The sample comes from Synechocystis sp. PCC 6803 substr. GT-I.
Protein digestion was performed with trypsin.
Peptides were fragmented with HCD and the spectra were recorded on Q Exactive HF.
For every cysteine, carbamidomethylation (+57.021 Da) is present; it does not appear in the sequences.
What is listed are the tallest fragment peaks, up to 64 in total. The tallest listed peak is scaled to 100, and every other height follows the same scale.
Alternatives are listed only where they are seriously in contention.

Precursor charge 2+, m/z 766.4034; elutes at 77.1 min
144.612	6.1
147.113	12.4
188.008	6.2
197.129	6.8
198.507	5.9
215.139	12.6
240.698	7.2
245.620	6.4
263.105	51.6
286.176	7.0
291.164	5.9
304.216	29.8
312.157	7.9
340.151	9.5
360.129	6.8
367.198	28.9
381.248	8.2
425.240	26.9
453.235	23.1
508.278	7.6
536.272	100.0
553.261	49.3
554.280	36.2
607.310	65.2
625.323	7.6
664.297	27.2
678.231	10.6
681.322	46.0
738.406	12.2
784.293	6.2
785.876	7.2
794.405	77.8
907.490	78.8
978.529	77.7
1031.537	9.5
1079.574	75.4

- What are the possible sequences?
  [Gln->pyro-Glu]-QDLLTALIQGEGYK
Posterior probability: 99%
Could also be: nothing close

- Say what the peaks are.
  {"147.11": "y1", "367.20": "y3", "553.26": "y5", "681.32": "y6", "794.41": "y7", "907.49": "y8", "978.53": "y9", "1079.57": "y10", "340.15": "b3", "453.24": "b4", "554.28": "b5", "625.32": "b6", "738.41": "b7", "664.30": "y6-17", "536.27": "b5-18", "607.31": "b6-18", "312.16": "a3", "425.24": "a4", "197.13": "LT-18 internal", "215.14": "LT internal", "286.18": "LTA internal"}

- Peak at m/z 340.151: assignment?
  The ion b3 gives the peak at m/z 340.151; it corresponds to the first 3 residues (QDL), charge 1+.